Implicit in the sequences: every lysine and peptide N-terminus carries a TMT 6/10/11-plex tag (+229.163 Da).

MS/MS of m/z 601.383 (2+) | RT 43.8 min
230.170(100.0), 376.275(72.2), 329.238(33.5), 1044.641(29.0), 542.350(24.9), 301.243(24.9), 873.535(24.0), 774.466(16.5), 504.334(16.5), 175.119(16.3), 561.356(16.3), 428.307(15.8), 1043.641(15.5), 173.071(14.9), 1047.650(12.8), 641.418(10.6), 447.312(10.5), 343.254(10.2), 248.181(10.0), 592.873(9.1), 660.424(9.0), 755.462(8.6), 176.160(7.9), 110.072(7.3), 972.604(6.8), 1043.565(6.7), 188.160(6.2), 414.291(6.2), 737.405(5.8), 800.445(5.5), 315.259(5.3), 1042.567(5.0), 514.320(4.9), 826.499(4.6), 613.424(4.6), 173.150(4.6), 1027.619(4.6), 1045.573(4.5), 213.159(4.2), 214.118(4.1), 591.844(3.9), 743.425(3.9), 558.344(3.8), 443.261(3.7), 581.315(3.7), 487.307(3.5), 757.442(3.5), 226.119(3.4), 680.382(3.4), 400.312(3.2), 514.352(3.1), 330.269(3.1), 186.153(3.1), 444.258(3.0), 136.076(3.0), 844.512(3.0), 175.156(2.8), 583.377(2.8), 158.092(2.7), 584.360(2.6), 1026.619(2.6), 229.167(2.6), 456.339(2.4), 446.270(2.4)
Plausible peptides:
* VVNVNAK, probability 0.99
Mods: only the fixed ones
Elemental formula: C48[13C]8H98N12[15N]2O14
Bond coverage: 6 of 6
Source protein: Calsequestrin (CASQ1, A0A9L0SWM0)
Residues: 49-55
Taxon: Equus caballus
Observed mass: 1200.751 Da
Residues the ladder does not order: none
Assignments: int. VN 214.118 | whole tag 230.170 | a1 301.243 | b1 329.238 | y1 376.275 | a2 400.312 | b2 428.307 | y2 447.312 | a3 514.352 | b3 542.350 | y3 561.356 | prec-NH3 2+ 592.873 | a4 613.424 | b4 641.418 | y4 660.424 | b5 755.462 | y5-NH3 757.442 | y5 774.466 | b6 826.499 | y6 873.535

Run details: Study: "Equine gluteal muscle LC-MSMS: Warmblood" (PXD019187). Source organism: Equus caballus. Sample conditions: strain: Warmblood; material: gluteus medius muscle; mixed groups: myofibrillar myopathy and control horses in one TMT10 set; extract: RIPA buffer protein extract, tryptic peptides. The sample was digested using trypsin. Analysis was carried out on Q Exactive HF.